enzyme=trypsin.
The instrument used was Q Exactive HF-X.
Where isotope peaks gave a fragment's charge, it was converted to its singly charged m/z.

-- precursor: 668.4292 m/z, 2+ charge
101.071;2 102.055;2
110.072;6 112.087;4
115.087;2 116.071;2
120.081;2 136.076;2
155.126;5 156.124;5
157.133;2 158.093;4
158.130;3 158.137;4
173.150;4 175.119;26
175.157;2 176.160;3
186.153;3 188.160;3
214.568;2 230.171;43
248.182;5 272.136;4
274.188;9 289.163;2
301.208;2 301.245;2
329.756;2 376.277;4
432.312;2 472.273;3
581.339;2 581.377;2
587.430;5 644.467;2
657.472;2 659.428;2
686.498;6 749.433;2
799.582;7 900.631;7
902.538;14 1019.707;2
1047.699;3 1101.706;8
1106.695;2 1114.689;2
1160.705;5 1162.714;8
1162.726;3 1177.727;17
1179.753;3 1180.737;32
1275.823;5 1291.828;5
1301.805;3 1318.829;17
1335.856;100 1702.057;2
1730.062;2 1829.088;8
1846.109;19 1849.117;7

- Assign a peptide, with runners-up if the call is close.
  [+229.1629]-K[+229.1629]VITFNR
Confidence: 0.99

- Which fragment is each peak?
  - imm. R-NH3, 112.087
- imm. F, 120.081
- y1-NH3, 158.093
- y1, 175.119
- cleaved tag, 230.171
- y2-NH3, 272.136
- y2, 289.163
- b6++, 581.377
- b1, 587.430
- precursor-H2O++, 659.428
- b2, 686.498
- y6, 749.433
- b3, 799.582
- b4, 900.631
- a5, 1019.707
- b5, 1047.699
- precursor, 1335.856

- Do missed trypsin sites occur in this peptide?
  Yes: after K1 (1 in all).

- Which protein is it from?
  Hypoxia up-regulated protein 1 (HYOU1, Q9Y4L1), residues 480 to 486.